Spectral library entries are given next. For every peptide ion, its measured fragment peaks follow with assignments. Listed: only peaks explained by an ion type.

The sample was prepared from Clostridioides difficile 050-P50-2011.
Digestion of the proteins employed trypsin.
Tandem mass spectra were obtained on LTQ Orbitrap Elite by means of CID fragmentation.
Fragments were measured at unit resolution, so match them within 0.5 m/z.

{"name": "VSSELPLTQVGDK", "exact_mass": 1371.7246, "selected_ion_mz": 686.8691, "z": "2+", "ms2": [[319.16,2,"y3"],[403.21,3,"b4"],[485.99,4,"y9 2+"],[488.22,6,"a5"],[498.25,7,"b5-H2O"],[516.24,15,"b5"],[546.26,3,"y5"],[593.92,9,"y11 2+"],[647.33,5,"y6"],[677.93,5,"precursor-H2O 2+"],[857.50,100,"y8"],[858.49,27,"y8 13C"],[937.42,16,"b9-H2O"],[938.43,28,"b9-NH3"],[939.40,8,"b9-NH3 13C"],[970.59,11,"y9"],[971.57,4,"y9 13C"],[1054.57,3,"b10"],[1186.75,3,"y11"]]}
Chance of being right: 99%